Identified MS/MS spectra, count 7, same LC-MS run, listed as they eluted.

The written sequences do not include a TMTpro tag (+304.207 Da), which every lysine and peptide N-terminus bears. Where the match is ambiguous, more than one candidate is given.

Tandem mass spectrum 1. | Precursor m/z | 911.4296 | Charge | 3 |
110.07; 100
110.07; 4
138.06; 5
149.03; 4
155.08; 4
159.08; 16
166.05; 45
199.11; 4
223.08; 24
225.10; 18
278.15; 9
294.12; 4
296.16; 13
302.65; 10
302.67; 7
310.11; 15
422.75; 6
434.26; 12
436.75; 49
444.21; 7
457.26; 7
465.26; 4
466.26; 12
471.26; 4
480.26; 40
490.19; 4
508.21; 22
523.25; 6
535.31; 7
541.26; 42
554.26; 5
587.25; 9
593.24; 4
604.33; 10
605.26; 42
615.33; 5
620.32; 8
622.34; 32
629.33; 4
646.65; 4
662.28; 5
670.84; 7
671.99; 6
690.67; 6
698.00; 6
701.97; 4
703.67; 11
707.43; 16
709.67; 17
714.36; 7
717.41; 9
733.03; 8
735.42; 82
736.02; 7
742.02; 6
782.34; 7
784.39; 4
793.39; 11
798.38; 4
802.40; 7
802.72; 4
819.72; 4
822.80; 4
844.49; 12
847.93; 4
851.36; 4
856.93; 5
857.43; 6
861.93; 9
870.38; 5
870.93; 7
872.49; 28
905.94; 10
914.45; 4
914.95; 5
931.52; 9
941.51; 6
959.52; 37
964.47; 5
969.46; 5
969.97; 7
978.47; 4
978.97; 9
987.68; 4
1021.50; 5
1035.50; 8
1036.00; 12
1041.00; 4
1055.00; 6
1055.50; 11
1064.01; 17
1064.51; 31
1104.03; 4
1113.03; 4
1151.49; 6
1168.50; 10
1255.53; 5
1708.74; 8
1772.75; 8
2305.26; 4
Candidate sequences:
1. ETSLHSPSNTSASHSQGGGPPTSGM[+15.9949] with an M+1 precursor - almost certain
Stretches of unproven order: P7-N9, T10-S13, P21-T22
Annotation:
m/z 110.07: imm. H
m/z 155.08: int(GP)
m/z 159.08: y2-CH4SO
m/z 166.05: y1
m/z 199.11: int(PT)
m/z 223.08: y2
m/z 225.10: int(HS)
m/z 278.15: int(PPT-H2O)
m/z 296.16: int(PPT)
m/z 310.11: y3
m/z 434.26: b1
m/z 436.75: b5^2
m/z 444.21: y5-CH4SO
m/z 471.26: b6-H2O^2
m/z 480.26: b6^2
m/z 490.19: y5-H2O
m/z 508.21: y5
m/z 535.31: b2
m/z 541.26: y6-CH4SO
m/z 587.25: y6-H2O
m/z 604.33: b3-H2O
m/z 605.26: y6
m/z 620.32: b9-H2O^2
m/z 622.34: b3
m/z 629.33: b9^2
m/z 662.28: y7
m/z 670.84: b10-H2O^2
m/z 707.43: a4
m/z 714.36: b11-H2O^2
m/z 717.41: b4-H2O
m/z 735.42: b4
m/z 793.39: b13-H2O^2
m/z 802.40: b13^2
m/z 844.49: a5
m/z 861.93: b14-H2O^2
m/z 870.93: b14^2
m/z 872.49: b5
m/z 905.94: b15-NH3^2
m/z 914.45: b15^2
m/z 914.95: b15^2 iso1
m/z 931.52: a6
m/z 941.51: b6-H2O
m/z 959.52: b6
m/z 969.46: b16-H2O^2
m/z 969.97: b16-NH3^2
m/z 978.47: b16^2
m/z 978.97: b16^2 iso1
m/z 1035.50: b18^2
m/z 1036.00: b18^2 iso1
m/z 1055.00: b19-H2O^2
m/z 1055.50: b19-NH3^2
m/z 1064.01: b19^2
m/z 1064.51: b19^2 iso1
m/z 1104.03: b20-NH3^2
m/z 1772.75: y19

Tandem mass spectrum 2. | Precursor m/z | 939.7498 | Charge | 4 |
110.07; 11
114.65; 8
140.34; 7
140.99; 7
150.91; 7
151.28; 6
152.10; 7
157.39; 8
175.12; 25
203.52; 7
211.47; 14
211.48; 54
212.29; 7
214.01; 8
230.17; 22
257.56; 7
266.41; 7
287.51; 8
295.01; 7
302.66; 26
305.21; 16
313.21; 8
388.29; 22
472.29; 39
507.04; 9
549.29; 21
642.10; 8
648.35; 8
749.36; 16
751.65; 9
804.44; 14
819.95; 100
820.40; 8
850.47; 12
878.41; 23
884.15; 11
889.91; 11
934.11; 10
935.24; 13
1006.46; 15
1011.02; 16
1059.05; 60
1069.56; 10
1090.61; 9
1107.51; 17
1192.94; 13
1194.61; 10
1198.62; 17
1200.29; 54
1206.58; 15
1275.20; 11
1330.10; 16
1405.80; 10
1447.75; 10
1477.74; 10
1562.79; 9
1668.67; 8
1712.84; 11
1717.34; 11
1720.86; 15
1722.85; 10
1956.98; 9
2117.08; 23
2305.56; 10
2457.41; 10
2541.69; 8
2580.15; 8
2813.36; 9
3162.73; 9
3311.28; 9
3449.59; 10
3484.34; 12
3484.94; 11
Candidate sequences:
1. EDAEEQTVKPGPEEAMSEEGKVPLSR with an M+1 precursor - highly likely
Stretches of unproven order: E1-D2, A3-E4, P10-E14, A15-M16, S17-V22, P23-S25
Annotation:
m/z 175.12: y1
m/z 305.21: tag ion
m/z 472.29: y4
m/z 549.29: b2
m/z 749.36: b4
m/z 804.44: y12^2
m/z 819.95: b9^2
m/z 850.47: y18^3
m/z 878.41: b5
m/z 935.24: p-NH3^4
m/z 1006.46: b6
m/z 1059.05: y17^2
m/z 1069.56: y24^3
m/z 1107.51: b7
m/z 1206.58: b8
m/z 1275.20: y18^2
m/z 1405.80: y10
m/z 2117.08: y17

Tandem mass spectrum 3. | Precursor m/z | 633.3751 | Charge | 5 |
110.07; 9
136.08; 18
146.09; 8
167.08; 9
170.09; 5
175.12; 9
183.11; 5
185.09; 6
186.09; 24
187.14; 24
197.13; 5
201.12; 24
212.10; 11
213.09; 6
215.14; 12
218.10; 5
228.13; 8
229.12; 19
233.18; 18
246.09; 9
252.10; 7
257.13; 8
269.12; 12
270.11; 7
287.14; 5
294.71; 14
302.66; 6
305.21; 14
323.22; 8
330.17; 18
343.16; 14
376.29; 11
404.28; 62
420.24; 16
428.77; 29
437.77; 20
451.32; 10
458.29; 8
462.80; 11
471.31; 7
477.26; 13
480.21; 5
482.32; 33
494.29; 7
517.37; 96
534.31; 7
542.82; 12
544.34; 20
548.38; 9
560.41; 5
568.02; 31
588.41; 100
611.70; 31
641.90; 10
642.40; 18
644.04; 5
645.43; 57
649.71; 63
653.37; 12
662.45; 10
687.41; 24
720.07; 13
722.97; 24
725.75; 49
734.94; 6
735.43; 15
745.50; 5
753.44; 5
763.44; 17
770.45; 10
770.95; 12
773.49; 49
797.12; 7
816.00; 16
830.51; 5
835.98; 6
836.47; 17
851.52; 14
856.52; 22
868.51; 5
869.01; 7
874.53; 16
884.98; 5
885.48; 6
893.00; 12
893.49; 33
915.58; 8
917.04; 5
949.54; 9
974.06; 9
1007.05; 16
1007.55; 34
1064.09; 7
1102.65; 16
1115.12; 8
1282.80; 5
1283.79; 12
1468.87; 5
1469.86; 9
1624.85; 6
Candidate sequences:
1. VLAGQTLDINMAGEPKPNRPK with an M+1 precursor - almost certain
Stretches of unproven order: G13-E14, P15-K16, P17-R19
Annotation:
m/z 186.09: int(GQ)
m/z 187.14: int(TL-CO)
m/z 197.13: int(TL-H2O)
m/z 201.12: int(LD-CO)
m/z 212.10: int(PN)
m/z 215.14: int(TL)
m/z 218.10: int(NM-CO)
m/z 228.13: int(IN)
m/z 229.12: int(LD)
m/z 246.09: int(NM)
m/z 257.13: int(AGQ)
m/z 269.12: int(GQT-H2O)
m/z 287.14: int(GQT)
m/z 305.21: tag ion
m/z 330.17: int(TLD)
m/z 343.16: int(DIN)
m/z 376.29: a1
m/z 404.28: b1
m/z 451.32: y1
m/z 458.29: y5^2
m/z 482.32: y7^3
m/z 517.37: b2
m/z 544.34: y9^3
m/z 548.38: y2
m/z 560.41: a3
m/z 568.02: y10^3
m/z 588.41: b3
m/z 611.70: y11^3
m/z 645.43: b4
m/z 649.71: y12^3
m/z 687.41: y13^3
m/z 722.97: y7^2
m/z 725.75: y14^3
m/z 745.50: a5
m/z 763.44: y15^3
m/z 773.49: b5
m/z 797.12: y16^3
m/z 816.00: y9^2
m/z 851.52: y10^2
m/z 856.52: b6-H2O
m/z 874.53: b6
m/z 915.58: y5
m/z 917.04: y11^2
m/z 974.06: y12^2
m/z 1102.65: b8

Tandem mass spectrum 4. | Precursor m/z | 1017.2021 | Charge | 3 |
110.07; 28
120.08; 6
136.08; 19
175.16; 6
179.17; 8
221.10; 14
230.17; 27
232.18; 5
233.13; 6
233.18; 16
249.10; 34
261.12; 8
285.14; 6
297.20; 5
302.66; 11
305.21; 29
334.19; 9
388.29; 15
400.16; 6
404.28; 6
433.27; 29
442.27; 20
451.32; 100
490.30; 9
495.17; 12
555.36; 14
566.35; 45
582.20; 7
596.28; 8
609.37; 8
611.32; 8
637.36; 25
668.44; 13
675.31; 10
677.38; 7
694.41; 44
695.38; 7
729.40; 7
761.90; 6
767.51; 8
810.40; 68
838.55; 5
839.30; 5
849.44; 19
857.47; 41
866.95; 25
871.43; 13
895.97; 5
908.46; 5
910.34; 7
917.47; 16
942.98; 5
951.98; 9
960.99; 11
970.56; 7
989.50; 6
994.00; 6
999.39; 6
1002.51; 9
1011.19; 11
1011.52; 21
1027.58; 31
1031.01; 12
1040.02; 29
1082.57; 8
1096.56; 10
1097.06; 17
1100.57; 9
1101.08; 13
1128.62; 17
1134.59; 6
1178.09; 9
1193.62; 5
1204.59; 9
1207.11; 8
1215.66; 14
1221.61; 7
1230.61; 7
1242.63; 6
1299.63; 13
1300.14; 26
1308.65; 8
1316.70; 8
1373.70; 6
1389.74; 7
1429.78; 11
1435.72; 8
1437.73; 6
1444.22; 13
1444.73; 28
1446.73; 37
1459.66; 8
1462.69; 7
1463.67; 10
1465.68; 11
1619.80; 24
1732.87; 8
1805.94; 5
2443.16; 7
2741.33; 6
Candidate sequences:
1. QGFPDRESPVSDLTSTGLYQDK with an M+1 precursor - almost certain
Stretches of unproven order: P4-D5, R6-E7, P9-D12
Annotation:
m/z 120.08: imm. F
m/z 136.08: imm. Y
m/z 305.21: tag ion
m/z 433.27: b1
m/z 451.32: y1
m/z 490.30: b2
m/z 566.35: y2
m/z 609.37: a3
m/z 611.32: b8^2
m/z 637.36: b3
m/z 677.38: y3-NH3
m/z 694.41: y3
m/z 810.40: b12^2
m/z 849.44: b5
m/z 857.47: y4
m/z 866.95: b13^2
m/z 908.46: b14-H2O^2
m/z 917.47: b14^2
m/z 951.98: b15-H2O^2
m/z 960.99: b15^2
m/z 970.56: y5
m/z 1002.51: b16-H2O^2
m/z 1011.19: p-NH3^3
m/z 1011.52: b16^2
m/z 1027.58: y6
m/z 1031.01: b17-H2O^2
m/z 1040.02: b17^2
m/z 1096.56: b18^2
m/z 1097.06: b18^2 iso1
m/z 1100.57: y17^2
m/z 1101.08: y17^2 iso1
m/z 1128.62: y7
m/z 1134.59: b7
m/z 1178.09: b19^2
m/z 1193.62: a8
m/z 1204.59: b8-NH3
m/z 1215.66: y8
m/z 1221.61: b8
m/z 1299.63: b21^2
m/z 1300.14: y21-NH3^2
m/z 1308.65: y21^2
m/z 1316.70: y9
m/z 1429.78: y10
m/z 1619.80: b12
m/z 1732.87: b13

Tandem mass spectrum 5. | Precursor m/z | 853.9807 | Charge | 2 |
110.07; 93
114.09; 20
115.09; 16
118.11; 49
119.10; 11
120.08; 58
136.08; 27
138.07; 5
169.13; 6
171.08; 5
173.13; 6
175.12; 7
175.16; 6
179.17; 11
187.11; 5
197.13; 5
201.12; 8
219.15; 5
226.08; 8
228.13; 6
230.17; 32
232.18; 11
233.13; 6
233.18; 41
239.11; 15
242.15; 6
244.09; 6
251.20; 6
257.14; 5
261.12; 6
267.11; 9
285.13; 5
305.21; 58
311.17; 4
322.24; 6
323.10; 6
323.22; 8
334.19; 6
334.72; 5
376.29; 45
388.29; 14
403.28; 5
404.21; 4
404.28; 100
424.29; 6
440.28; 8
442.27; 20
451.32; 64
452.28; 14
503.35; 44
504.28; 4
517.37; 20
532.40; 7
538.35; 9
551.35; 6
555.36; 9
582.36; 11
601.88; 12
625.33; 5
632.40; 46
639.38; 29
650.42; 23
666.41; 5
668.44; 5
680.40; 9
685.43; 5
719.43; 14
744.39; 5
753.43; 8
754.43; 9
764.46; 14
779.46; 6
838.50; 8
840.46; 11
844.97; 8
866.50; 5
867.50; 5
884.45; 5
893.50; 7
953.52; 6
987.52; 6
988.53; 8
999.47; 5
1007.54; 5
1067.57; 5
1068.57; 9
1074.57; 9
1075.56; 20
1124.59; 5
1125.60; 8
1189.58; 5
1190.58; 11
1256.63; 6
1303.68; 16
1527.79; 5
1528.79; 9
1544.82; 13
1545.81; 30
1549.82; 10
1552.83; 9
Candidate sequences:
1. VLDSFSNGMK with an M+1 precursor - almost certain
Stretches of unproven order: none
Annotation:
m/z 120.08: imm. F
m/z 305.21: tag ion
m/z 376.29: a1
m/z 404.28: b1
m/z 451.32: y1
m/z 517.37: b2
m/z 582.36: y2
m/z 632.40: b3
m/z 639.38: y3
m/z 719.43: b4
m/z 753.43: y4
m/z 754.43: y4 iso1
m/z 838.50: a5
m/z 840.46: y5
m/z 844.97: p-NH3^2
m/z 866.50: b5
m/z 867.50: b5 iso1
m/z 953.52: b6
m/z 987.52: y6
m/z 988.53: y6 iso1
m/z 1067.57: b7
m/z 1068.57: b7 iso1
m/z 1074.57: y7
m/z 1124.59: b8
m/z 1125.60: b8 iso1
m/z 1189.58: y8
m/z 1190.58: y8 iso1

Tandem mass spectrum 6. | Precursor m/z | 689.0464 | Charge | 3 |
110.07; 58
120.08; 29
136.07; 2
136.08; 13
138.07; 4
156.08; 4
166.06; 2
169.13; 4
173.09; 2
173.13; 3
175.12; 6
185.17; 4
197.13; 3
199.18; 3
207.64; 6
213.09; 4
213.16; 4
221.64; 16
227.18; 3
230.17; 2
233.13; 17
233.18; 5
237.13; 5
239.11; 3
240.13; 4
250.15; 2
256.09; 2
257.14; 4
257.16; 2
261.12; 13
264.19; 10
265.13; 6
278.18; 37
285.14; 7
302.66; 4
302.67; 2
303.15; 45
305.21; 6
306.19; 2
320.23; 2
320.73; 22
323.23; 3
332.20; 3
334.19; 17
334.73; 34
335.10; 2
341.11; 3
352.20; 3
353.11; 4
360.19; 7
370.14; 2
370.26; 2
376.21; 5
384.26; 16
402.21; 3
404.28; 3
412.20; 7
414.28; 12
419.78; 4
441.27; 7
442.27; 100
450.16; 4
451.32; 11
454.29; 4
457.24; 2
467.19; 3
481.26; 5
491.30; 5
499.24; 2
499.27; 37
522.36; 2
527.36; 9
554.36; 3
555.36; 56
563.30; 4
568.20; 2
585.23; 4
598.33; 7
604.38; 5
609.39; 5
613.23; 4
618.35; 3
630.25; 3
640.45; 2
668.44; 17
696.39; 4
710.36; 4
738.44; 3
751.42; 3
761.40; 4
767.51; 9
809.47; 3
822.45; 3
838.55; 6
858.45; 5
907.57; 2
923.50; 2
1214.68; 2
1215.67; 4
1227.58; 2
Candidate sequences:
1. WLM[+15.9949]ATQQFESAK with an M+1 precursor - highly likely
Stretches of unproven order: Q6-F8
Annotation:
m/z 120.08: imm. F
m/z 305.21: tag ion
m/z 451.32: y1
m/z 491.30: b1
m/z 522.36: y2
m/z 604.38: b2
m/z 609.39: y3
m/z 738.44: y4
m/z 751.42: b3
m/z 822.45: b4
m/z 923.50: b5

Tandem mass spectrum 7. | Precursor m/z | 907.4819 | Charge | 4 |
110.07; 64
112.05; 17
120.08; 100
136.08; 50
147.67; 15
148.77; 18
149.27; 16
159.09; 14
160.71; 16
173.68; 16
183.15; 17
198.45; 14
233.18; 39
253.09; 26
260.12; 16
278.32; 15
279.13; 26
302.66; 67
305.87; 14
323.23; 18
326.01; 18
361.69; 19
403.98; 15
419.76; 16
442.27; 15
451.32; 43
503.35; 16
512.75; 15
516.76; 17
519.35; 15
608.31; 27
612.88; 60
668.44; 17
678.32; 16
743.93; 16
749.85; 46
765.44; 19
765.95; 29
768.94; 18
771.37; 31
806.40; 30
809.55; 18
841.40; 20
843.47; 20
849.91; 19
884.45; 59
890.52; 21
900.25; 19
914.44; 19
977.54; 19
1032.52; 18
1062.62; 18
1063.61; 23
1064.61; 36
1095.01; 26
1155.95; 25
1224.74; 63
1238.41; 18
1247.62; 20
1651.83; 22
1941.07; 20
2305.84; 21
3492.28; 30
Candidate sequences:
1. GMDYLFSQHDLSFLDDVIPEKDK with an M+2 precursor - highly likely
Stretches of unproven order: G1-D3, F6-D10, L14-D16, V17-I18, P19-D22
Annotation:
m/z 110.07: imm. H
m/z 120.08: imm. F
m/z 136.08: imm. Y
m/z 253.09: int(HD)
m/z 451.32: y1
m/z 608.31: b3
m/z 612.88: y5^2
m/z 749.85: b10^2
m/z 771.37: b4
m/z 806.40: b11^2
m/z 841.40: b12-NH3^2
m/z 849.91: b12^2
m/z 884.45: b5
m/z 890.52: y10^2
m/z 914.44: b13-H2O^2
m/z 1095.01: b16^2
m/z 1224.74: y5

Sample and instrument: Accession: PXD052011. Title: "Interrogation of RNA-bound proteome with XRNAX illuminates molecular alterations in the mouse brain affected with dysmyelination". Species: Mus musculus. Experimental condition: material: whole brain. Peptides were generated by digestion with trypsin. Instrument: Q Exactive HF-X, HCD.